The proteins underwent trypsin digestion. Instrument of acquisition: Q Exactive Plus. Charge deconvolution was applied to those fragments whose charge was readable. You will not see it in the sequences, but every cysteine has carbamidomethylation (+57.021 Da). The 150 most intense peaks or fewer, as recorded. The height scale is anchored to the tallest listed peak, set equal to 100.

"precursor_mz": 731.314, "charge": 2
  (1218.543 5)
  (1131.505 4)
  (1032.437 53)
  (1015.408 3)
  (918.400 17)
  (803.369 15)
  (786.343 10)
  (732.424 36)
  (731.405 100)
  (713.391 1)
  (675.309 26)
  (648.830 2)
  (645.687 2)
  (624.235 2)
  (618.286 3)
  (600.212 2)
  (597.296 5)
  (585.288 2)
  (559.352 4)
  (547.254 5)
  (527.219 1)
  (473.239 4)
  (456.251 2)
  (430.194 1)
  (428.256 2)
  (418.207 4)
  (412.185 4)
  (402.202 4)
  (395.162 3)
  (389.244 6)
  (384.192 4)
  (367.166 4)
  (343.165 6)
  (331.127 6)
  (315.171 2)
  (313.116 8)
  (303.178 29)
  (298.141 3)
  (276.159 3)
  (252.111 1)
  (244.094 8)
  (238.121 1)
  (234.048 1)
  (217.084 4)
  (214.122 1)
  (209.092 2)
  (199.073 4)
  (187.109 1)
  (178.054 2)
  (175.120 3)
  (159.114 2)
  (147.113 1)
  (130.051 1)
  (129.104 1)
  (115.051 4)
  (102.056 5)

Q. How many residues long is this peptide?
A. Peptide length = 14 residues.

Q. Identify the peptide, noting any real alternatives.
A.
#1 GGESVNDQGAEDQR (confidence 99%)

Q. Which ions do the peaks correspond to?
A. 175.120 y1 | 303.178 y2 | 418.207 y3 | 547.254 y4 | 618.286 y5 | 675.309 y6 | 803.369 y7 | 918.400 y8 | 1032.437 y9 | 1131.505 y10 | 1218.543 y11 | 115.051 b2 | 244.094 b3 | 331.127 b4 | 430.194 b5 | 786.343 y7-NH3 | 1015.408 y9-NH3 | 313.116 b4-H2O | 412.185 b5-H2O | 527.219 b6-NH3 | 402.202 a5 | 159.114 internal-SV-CO | 187.109 internal-SV | 199.073 internal-ES-H2O | 217.084 internal-ES | 102.056 imm E

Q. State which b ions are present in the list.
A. b2, b3, b4 and b5.

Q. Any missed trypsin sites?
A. No, none.

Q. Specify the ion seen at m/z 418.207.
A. The ion at m/z 418.207 is y3, corresponding to the last 3 residues (DQR), charge 1+.

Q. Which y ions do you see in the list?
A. y1, y2, y3, y4, y5, y6, y7, y8, y9, y10 and y11.